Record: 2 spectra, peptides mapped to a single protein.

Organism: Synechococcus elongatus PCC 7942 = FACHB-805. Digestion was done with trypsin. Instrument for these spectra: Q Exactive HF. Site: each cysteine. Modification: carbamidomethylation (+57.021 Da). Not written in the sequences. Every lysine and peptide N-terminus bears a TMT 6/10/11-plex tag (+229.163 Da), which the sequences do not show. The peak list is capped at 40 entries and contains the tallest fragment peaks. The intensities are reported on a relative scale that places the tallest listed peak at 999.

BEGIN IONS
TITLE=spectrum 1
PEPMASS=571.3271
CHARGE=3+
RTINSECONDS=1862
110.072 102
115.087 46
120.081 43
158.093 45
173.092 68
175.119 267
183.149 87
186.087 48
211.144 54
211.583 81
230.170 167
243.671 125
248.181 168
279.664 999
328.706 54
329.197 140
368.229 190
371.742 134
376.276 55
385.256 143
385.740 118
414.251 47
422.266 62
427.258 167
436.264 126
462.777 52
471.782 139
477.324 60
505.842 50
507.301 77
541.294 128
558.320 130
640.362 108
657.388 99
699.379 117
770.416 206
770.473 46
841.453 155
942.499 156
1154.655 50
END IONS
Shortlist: {"RGDVITAAEGQPIR": 0.99}
Peaks accounted for:
158.09 → y1-NH3+
173.09 → internal TA
175.12 → y1+
183.15 → internal PI-CO
186.09 → internal GQ
211.14 → internal PI
230.17 → tag ion
279.66 → b3++
329.20 → b4++
368.23 → y3-NH3+
385.26 → y3+
385.74 → b5++
427.26 → b6-H2O++
436.26 → b6++
462.78 → b7-H2O++
471.78 → b7++
507.30 → b8++
541.29 → b3-NH3+
558.32 → b3+
640.36 → b4-NH3+
657.39 → b4+
699.38 → y6+
770.42 → y7+
770.47 → b5+
841.45 → y8+
942.50 → y9+
1154.66 → y11+

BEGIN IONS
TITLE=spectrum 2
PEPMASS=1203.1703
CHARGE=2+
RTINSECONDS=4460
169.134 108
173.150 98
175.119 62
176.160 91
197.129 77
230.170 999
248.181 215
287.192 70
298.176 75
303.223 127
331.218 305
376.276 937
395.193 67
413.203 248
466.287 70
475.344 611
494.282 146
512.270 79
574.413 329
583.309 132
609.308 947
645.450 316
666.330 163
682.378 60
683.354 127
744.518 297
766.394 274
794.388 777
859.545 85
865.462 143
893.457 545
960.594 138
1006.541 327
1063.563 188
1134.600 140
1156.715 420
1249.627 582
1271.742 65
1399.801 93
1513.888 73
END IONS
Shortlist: {"TYDGQVLGADPVTDVAVVK": 0.99}
Peaks accounted for:
169.13 → internal PV-CO
197.13 → internal PV
230.17 → tag ion
298.18 → internal PVT
303.22 → a1+
331.22 → b1+
376.28 → y1+
413.20 → internal DPVT
466.29 → a2+
475.34 → y2+
494.28 → b2+
512.27 → internal PVTDV
574.41 → y3+
583.31 → internal PVTDVA
609.31 → b3+
645.45 → y4+
666.33 → b4+
744.52 → y5+
766.39 → a5+
794.39 → b5+
859.55 → y6+
865.46 → a6+
893.46 → b6+
960.59 → y7+
1006.54 → b7+
1063.56 → b8+
1134.60 → b9+
1156.72 → y9+
1249.63 → b10+
1271.74 → y10+
1399.80 → y12+

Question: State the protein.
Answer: PDZ/DHR/GLGF (Synpcc7942_1101, Q31P88).

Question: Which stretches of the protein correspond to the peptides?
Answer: TYDGQVLGADPVTDVAVVK (138-156), RGDVITAAEGQPIR (329-342).

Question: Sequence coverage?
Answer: Coverage = 33/385 residues = 9%.